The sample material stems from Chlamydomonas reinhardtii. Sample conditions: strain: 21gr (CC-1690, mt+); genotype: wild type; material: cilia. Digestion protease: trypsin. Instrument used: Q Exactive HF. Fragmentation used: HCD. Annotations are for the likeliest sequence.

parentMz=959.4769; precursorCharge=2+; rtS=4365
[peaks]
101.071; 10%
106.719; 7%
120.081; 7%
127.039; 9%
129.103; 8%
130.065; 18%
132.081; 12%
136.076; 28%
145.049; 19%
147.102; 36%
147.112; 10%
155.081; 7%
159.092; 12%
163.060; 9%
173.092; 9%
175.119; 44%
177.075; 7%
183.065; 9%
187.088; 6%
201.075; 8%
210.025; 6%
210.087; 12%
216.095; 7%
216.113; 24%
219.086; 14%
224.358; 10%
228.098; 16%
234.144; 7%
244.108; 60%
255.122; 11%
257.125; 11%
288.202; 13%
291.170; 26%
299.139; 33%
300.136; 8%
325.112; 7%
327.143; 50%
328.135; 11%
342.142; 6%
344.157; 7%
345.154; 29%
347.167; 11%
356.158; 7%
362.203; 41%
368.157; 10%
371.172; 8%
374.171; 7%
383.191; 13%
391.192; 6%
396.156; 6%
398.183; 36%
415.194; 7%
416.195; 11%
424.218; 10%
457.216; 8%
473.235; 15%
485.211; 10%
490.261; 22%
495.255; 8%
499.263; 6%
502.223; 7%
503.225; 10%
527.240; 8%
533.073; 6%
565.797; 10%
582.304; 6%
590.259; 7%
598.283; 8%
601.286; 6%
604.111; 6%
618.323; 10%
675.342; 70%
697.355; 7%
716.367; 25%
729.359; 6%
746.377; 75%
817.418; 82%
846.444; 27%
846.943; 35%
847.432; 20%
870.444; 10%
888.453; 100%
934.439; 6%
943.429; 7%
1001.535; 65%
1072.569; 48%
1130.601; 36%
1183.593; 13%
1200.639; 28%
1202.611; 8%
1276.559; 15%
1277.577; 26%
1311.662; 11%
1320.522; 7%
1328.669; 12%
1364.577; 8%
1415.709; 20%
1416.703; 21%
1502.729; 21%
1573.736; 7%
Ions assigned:
y1 147.112
y2 234.144
y3 291.170
y4 362.203
y5 490.261
y6 618.323
y7 675.342
y8 746.377
y9 817.418
y10 888.453
y11 1001.535
y12 1072.569
y13 1200.639
y14 1328.669
y15 1415.709
y16 1502.729
b2 244.108
b3 345.154
b4 416.195
b5 503.225
b6 590.259
y1-H2O 129.103
y5-NH3 473.235
y6-NH3 601.286
y8-NH3 729.359
y10-H2O 870.444
y13-NH3 1183.593
y14-NH3 1311.662
b3-H2O 327.143
b4-H2O 398.183
b5-H2O 485.211
a2 216.113
int TA-H2O 155.081
int TA 173.092
int QQ 257.125
int SQQ 344.157
int SQQA 415.194
immonium Q 101.071
immonium W 159.092
y15 isotope 1416.703
Candidates, best first:
1. GWTASSQQALAAAGQQAGSK (confident, 99%)
Modifications: none
Elemental formula: C80H128N26O29
Calculated mass: 1916.9341 Da
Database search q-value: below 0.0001
Taxon: Chlamydomonas reinhardtii
Neutral mass: 1916.939 Da